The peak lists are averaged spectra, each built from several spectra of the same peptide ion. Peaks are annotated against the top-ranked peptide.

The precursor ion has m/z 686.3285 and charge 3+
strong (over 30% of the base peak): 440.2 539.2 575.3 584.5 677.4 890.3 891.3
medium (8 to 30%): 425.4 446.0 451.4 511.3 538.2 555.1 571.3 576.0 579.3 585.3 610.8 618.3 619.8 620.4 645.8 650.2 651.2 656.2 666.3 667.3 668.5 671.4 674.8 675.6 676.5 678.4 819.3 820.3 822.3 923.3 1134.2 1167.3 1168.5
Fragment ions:
mz,ion
575.3,y10-H2O(2+)
579.3,y5
584.5,y10(2+)
618.3,b11(2+)
619.8,y11(2+)
656.2,b6
666.3,b12-H2O(2+)
819.3,b7
820.3,b7 13C
822.3,y7
890.3,b8
891.3,b8 13C
923.3,y8
1167.3,y10
1168.5,y10 13C
Top candidate: AKLDDIYAPFTNEEESSK
Certainty: 0.90
Close rivals: none close
Mods: none
Molecular formula: C90H137N21O34
Calculated monoisotopic mass: 2055.9637 Da
Bonds covered: 6 of 17
From protein: Heat shock protein homolog pss1 (pss1, O59838)
Protein's organism: Schizosaccharomyces pombe
Order not fixed by the main ion series: A1-I6, P9-F10, N12-E13, E14-K18

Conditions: organism=Schizosaccharomyces pombe. The experiment used CID for fragmentation. Fragment m/z values are accurate only to about 0.5.